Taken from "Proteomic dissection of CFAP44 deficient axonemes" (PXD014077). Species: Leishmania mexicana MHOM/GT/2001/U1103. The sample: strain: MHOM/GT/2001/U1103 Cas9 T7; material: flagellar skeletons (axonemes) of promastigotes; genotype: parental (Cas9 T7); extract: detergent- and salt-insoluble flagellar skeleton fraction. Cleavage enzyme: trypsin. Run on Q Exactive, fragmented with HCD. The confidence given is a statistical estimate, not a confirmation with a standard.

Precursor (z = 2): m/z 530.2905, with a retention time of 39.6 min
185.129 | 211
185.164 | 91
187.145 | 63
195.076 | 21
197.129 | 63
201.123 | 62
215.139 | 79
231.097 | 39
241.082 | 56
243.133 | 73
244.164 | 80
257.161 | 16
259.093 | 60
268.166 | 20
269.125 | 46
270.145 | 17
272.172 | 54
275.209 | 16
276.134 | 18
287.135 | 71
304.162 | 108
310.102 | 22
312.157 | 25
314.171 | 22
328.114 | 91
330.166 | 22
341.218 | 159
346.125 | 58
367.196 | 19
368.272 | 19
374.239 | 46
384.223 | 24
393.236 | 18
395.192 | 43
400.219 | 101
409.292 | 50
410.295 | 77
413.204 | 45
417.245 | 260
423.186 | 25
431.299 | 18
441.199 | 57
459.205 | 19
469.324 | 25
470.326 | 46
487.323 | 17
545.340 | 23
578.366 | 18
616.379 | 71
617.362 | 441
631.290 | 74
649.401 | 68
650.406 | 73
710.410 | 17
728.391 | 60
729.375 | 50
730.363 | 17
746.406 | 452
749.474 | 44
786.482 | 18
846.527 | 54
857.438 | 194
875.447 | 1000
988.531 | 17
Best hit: AIEESILER
How sure: very strong
Alternative assignments: none
Calculated mass: 1058.5608 Da
Share of listed intensity explained: 68%
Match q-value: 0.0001
Source protein: Dynein heavy chain (LMXM_28_2880, E9B0B0)
Protein's organism: Leishmania mexicana
Order taken from the database: S5-I6, E8-R9
Identified fragments:
185.129 | 211 "b2"
185.164 | 91 "?"
187.145 | 63 "?"
195.076 | 21 "?"
197.129 | 63 "?"
201.123 | 62 "internal SI"
215.139 | 79 "internal IE-CO"
231.097 | 39 "internal EE-CO"
241.082 | 56 "internal EE-H2O"
243.133 | 73 "internal IE"
244.164 | 80 "?"
257.161 | 16 "?"
259.093 | 60 "internal EE"
268.166 | 20 "?"
269.125 | 46 "?"
270.145 | 17 "?"
272.172 | 54 "?"
275.209 | 16 "?"
276.134 | 18 "?"
287.135 | 71 "y2-NH3"
304.162 | 108 "y2"
310.102 | 22 "?"
312.157 | 25 "internal ESI-H2O"
314.171 | 22 "b3"
328.114 | 91 "internal EES-H2O"
330.166 | 22 "internal ESI"
341.218 | 159 "?"
346.125 | 58 "internal EES"
367.196 | 19 "?"
368.272 | 19 "?"
374.239 | 46 "?"
384.223 | 24 "?"
393.236 | 18 "?"
395.192 | 43 "?"
400.219 | 101 "y3-NH3"
409.292 | 50 "?"
410.295 | 77 "?"
413.204 | 45 "?"
417.245 | 260 "y3"
423.186 | 25 "?"
431.299 | 18 "?"
441.199 | 57 "?"
459.205 | 19 "internal IEES"
469.324 | 25 "?"
470.326 | 46 "?"
487.323 | 17 "?"
545.340 | 23 "?"
578.366 | 18 "?"
616.379 | 71 "?"
617.362 | 441 "y5"
631.290 | 74 "?"
649.401 | 68 "?"
650.406 | 73 "?"
710.410 | 17 "?"
728.391 | 60 "y6-H2O"
729.375 | 50 "y6-NH3"
730.363 | 17 "?"
746.406 | 452 "y6"
749.474 | 44 "?"
786.482 | 18 "?"
846.527 | 54 "?"
857.438 | 194 "y7-H2O"
875.447 | 1000 "y7"
988.531 | 17 "y8"